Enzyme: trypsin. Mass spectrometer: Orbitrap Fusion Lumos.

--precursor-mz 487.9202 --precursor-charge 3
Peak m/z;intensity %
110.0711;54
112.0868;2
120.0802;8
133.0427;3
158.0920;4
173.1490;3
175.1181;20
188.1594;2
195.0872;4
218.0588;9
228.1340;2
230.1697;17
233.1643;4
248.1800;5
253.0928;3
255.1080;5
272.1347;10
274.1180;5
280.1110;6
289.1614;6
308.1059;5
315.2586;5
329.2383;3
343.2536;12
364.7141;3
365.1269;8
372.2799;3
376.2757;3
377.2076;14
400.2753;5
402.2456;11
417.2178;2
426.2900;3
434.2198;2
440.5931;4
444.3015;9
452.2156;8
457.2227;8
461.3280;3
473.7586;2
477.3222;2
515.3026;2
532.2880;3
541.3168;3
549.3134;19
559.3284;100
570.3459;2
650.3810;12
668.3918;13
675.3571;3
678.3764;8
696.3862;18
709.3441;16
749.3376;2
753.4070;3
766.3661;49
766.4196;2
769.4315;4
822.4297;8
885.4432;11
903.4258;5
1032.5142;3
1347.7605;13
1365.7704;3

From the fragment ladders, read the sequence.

Precursor m/z 487.9202, charge 3+, neutral mass 1460.739 Da.

y-ion ladder, read starting at the C-terminus, from H2O plus a proton (19.018):
y1 175.1181: +156.1003 = R
y2 289.1614: +114.0433 = N
y3 402.2456: +113.0842 = L/I
y4 549.3134: +147.0678 = F
y5 709.3441: +160.0307 = C(+57.02)
y6 766.3661: +57.0220 = G
y7 903.4258: +137.0597 = H
MH+ - last y ion: 558.32 = unidentified residues

b series | from N-terminus | start H+ (1.007):
b1 343.2536: +342.2463 = L/I with the terminal +229.16
b2 444.3015: +101.0479 = T
b3 559.3284: +115.0269 = D
b4 696.3862: +137.0578 = H
b5 753.4070: +57.0208 = G

Calculated mass 1460.740 Da; matched peptide [+229.1629]-LTDHGC[+57.0215]FLNR. The ladders do not distinguish L from I.

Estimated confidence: secure, 99%
Peak identities: 175.1181: y1; 289.1614: y2; 402.2456: y3; 549.3134: y4; 709.3441: y5; 766.3661: y6; 903.4258: y7; 452.2156: y7^2; 343.2536: b1; 444.3015: b2; 559.3284: b3; 696.3862: b4; 753.4070: b5; 377.2076: b5^2; 457.2227: b6^2; 158.0920: y1-NH3; 272.1347: y2-NH3; 532.2880: y4-NH3; 749.3376: y6-NH3; 426.2900: b2-H2O; 541.3168: b3-H2O; 678.3764: b4-H2O; 315.2586: a1; 668.3918: a4; 195.0872: internal HG; 218.0588: internal GC[+57.0215]; 228.1340: internal LN; 253.0928: internal DH; 280.1110: internal C[+57.0215]F-CO; 308.1059: internal C[+57.0215]F; 365.1269: internal GC[+57.0215]F; 110.0711: imm(H); 112.0868: imm(R-NH3); 120.0802: imm(F); 133.0427: imm(C(cam)); 230.1697: whole tag